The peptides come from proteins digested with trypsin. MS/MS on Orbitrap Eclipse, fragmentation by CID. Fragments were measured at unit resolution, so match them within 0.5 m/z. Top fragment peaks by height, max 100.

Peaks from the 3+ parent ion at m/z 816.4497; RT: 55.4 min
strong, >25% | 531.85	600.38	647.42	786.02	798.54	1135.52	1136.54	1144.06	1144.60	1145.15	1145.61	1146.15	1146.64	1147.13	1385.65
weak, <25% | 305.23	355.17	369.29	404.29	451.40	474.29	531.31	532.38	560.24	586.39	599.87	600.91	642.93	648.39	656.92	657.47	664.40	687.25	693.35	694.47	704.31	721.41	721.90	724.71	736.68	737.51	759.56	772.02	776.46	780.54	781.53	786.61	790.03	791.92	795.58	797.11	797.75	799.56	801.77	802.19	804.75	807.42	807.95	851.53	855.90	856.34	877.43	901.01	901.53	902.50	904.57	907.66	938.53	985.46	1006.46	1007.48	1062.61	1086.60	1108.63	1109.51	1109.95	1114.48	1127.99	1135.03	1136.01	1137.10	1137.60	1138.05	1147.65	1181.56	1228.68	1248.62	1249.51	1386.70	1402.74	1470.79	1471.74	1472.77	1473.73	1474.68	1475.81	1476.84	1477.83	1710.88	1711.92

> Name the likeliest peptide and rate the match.
  [TMTpro]-K[TMTpro]PIDHIEETESGGGLTR (prob. 99%)

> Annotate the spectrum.
b1^2 369.29
b3^2 474.29
b4^2 531.85
y6 560.24
b5^2 600.38
y7 647.42
y7 isotope 648.39
b6^2 656.92
y13^2 693.35
b7^2 721.41
b1 737.51
y8 776.46
b8^2 786.02
y15-18^2 798.54
y15^2 807.42
y16^2 855.90
y9 877.43
b10^2 901.01
y10 1006.46
y10 isotope 1007.48
b4 1062.61
b15^2 1086.60
y11 1135.52
b16^2 1137.10
y12 1248.62
y12 isotope 1249.51
y13 1385.65
y13 isotope 1386.70
y16 1710.88
y16 isotope 1711.92

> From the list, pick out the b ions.
b1, b3, b4, b5, b6, b7, b8, b10, b15 and b16.

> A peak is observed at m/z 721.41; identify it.
m/z 721.41 represents b7^2, namely the first 7 residues (KPIDHIE), charge 2+.